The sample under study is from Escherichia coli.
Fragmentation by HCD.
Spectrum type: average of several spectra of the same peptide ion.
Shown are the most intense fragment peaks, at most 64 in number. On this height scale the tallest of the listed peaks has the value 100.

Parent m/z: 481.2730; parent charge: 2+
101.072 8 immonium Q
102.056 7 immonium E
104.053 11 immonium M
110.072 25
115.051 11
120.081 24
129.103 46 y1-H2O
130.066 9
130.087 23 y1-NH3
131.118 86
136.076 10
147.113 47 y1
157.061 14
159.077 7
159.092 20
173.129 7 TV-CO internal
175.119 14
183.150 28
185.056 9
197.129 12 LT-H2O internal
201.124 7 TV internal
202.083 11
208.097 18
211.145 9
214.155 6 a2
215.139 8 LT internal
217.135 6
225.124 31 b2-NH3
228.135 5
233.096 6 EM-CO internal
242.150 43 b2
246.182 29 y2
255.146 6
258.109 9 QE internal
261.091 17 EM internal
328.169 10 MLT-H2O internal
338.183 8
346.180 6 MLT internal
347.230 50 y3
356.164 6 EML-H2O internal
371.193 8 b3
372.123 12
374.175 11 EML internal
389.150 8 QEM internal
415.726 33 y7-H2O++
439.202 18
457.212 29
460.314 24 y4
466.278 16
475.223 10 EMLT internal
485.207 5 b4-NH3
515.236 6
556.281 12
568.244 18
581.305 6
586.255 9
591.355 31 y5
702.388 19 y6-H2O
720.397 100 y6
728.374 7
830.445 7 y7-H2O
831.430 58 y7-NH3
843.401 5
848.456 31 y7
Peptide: LQEMLTVK
Estimated confidence: very high
Elemental formula: C42H76N10O13S
Calculated monoisotopic mass: 960.5314 Da
Intensity explained: 62%
Organism: Escherichia coli
Residues whose order the peaks leave open: none